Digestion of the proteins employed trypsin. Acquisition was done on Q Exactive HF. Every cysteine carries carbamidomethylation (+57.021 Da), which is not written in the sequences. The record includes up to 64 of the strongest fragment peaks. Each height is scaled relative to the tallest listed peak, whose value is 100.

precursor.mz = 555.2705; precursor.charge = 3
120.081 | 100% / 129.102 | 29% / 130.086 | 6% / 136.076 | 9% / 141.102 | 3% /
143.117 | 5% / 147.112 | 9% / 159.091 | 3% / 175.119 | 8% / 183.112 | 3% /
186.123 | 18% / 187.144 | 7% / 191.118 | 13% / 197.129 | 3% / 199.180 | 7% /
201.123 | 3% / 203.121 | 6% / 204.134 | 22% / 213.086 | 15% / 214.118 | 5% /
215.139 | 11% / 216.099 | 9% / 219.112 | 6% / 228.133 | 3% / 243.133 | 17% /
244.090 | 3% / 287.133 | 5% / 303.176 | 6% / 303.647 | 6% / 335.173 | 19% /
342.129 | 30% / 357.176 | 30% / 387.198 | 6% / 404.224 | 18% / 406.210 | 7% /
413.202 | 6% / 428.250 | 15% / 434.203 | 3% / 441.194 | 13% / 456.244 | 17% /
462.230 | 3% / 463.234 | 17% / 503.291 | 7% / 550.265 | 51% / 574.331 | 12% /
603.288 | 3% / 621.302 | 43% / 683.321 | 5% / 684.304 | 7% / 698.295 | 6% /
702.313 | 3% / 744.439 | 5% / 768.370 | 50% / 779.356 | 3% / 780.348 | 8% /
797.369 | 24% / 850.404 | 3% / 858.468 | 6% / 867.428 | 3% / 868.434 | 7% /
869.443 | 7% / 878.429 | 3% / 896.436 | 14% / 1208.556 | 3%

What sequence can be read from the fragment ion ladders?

From precursor m/z 555.2705 and charge 3+, the neutral mass comes to 1662.790 Da.

y fragments, read from the C-terminus, starting with one water and one proton (19.018):
y1 147.112: +128.094 = K
y2 204.134: +57.022 = G
y3 335.173: +131.039 = M
y4 406.210: +71.037 = A
y5 463.234: +57.024 = G
y6 550.265: +87.031 = S
y7 621.302: +71.037 = A
y8 768.370: +147.068 = F
y9 867.428: +99.058 = V
y? 1208.556: +341.128 = a stretch that the mass alone does not identify
Delta mass, final y ion to intact peptide (MH+): 455.24 = a stretch that the mass alone does not identify

b fragments, read from the N-terminus, starting with one proton (1.007):
b2 243.133: +242.126 = maybe E + L/I, or K + N; order not shown
b3 357.176: +114.043 = N
b4 456.244: +99.068 = V
b? 797.369: +341.125 = a stretch that the mass alone does not identify
b? 896.436: +99.067 = V

That gives {242.126}NV{341.125}VFASGAMGK; these steps do not settle the rest.

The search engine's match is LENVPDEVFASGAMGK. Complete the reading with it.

LE weighs 242.127, for the gap of 242.126.
PDE weighs 341.122, for the gap of 341.125.
Whole peptide: calculated 1662.792 Da, measured 1662.790.

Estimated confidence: 0.99
Matched peaks: 120.081 is imm. F, 129.102 is y1-H2O, 130.086 is y1-NH3, 147.112 is y1, 186.123 is y2-H2O, 191.118 is int(FA-CO), 197.129 is int(VP), 204.134 is y2, 213.086 is int(PD), 214.118 is int(NV), 215.139 is a2, 216.099 is int(ASG), 219.112 is int(FA), 243.133 is b2, 244.090 is int(EN), 287.133 is int(ASGA), 335.173 is y3, 342.129 is int(PDE), 357.176 is b3, 406.210 is y4, 428.250 is a4, 441.194 is int(VPDE), 456.244 is b4, 463.234 is y5, 550.265 is y6, 603.288 is y7-H2O, 621.302 is y7, 768.370 is y8, 779.356 is b7-H2O, 780.348 is b7-NH3, 797.369 is b7, 850.404 is y9-NH3, 867.428 is y9, 868.434 is a8, 869.443 is a8 isotope, 878.429 is b8-H2O, 896.436 is b8, 1208.556 is y12
Apparently also in the isolation window: NSKGEWFLFDHNGIAVTGAR, 4+, precursor 555.53. Ions: 175.119 is y1, 303.176 is y3, 387.198 is b4, 404.224 is y4, 503.291 is y5, 574.331 is y6, 744.439 is y8